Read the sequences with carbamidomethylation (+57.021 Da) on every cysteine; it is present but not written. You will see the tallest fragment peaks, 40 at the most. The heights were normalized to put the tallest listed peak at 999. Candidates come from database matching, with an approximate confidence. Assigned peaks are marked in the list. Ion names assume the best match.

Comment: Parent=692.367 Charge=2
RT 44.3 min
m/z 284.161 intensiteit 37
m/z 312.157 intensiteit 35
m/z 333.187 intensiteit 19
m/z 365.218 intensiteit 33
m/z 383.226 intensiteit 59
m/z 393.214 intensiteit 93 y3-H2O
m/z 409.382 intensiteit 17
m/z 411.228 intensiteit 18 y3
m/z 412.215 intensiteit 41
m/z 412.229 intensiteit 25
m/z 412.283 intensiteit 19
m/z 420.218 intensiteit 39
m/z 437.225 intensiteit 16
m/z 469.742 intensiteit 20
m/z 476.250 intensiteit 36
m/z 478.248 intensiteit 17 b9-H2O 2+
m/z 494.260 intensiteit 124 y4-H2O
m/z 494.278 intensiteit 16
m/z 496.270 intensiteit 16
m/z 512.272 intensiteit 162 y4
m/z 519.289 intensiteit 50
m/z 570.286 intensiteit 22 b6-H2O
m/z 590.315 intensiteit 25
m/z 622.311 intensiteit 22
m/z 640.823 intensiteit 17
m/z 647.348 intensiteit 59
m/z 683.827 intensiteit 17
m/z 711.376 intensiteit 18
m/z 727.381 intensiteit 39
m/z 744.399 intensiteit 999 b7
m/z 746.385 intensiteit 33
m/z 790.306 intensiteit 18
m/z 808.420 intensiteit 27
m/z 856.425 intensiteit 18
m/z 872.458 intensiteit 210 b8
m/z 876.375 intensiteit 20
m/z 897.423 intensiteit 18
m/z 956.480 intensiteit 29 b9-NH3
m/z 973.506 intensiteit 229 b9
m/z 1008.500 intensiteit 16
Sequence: LSATSQRQTTYK (confidence 45%)

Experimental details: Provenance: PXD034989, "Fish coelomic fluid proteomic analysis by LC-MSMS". Proteolytic enzyme: trypsin. Acquisition was done on timsTOF Pro.